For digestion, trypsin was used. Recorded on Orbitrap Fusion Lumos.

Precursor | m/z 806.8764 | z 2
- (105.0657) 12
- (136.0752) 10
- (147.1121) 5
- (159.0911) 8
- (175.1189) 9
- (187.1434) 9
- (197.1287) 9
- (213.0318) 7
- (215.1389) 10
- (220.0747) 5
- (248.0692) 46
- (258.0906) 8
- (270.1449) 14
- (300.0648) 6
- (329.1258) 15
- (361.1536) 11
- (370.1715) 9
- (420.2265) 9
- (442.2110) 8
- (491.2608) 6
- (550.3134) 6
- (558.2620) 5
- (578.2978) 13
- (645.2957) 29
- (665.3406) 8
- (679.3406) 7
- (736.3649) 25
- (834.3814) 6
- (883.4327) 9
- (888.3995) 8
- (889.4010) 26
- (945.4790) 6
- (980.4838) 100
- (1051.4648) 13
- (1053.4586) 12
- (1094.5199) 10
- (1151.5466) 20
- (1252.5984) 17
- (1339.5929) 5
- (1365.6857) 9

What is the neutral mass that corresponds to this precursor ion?
1611.738 Da, from (m/z − 1.00728) × 2.

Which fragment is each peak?
y1 at 147.1121, internal LT-CO at 187.1434, internal LT-H2O at 197.1287, internal LT at 215.1389, a2 at 220.0747, b2 at 248.0692, b3 at 361.1536, internal TGNP at 370.1715, y3 at 420.2265, y4 at 491.2608, y5 at 578.2978, y6 at 679.3406, y7 at 736.3649, y8 at 883.4327, y9 at 980.4838, y10 at 1094.5199, y11 at 1151.5466, y12 at 1252.5984, y13 at 1365.6857

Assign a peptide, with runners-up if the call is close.
SC[+57.0215]LTGNPFGTSAC[+57.0215]LK, probability 99%

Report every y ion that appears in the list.
y1, y3, y4, y5, y6, y7, y8, y9, y10, y11, y12 and y13.